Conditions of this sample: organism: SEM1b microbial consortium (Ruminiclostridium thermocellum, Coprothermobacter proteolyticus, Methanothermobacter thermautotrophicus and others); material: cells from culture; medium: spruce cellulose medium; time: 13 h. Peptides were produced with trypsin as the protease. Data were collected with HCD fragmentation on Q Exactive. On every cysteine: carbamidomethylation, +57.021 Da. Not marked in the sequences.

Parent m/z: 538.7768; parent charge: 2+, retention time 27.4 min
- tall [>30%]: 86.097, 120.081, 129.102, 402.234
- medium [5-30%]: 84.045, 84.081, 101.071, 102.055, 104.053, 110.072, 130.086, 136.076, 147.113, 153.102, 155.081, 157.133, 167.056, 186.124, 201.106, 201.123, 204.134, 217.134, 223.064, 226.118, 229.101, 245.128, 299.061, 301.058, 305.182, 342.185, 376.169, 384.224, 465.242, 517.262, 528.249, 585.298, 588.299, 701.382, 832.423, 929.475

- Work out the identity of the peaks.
  147.113 y1 +K; 204.134 y2 +G; 305.182 y3 +T; 402.234 y4 +P; 517.262 y5 +D; 588.299 y6 +A; 701.382 y7 +L; 832.423 y8 +M; 929.475 y9 +P; 465.242 y9(2+); 245.128 b2 +FP; 376.169 b3 +M; 129.102 y1-18; 130.086 y1-17; 186.124 y2-18; 384.224 y4-18; 217.134 a2; 201.106 PM-28 internal; 229.101 PM internal; 342.185 PML internal; 528.249 PMLAD internal; 84.081 imm(K-17); 86.097 imm(L/I); 104.053 imm(M); 120.081 imm(F)

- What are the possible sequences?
  1. FPMLADPTGK	0.99

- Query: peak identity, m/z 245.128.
  Ion: b2. m/z: 245.128. Corresponds to the first 2 residues (FP), charge 1+.

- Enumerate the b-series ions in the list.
  b2 and b3.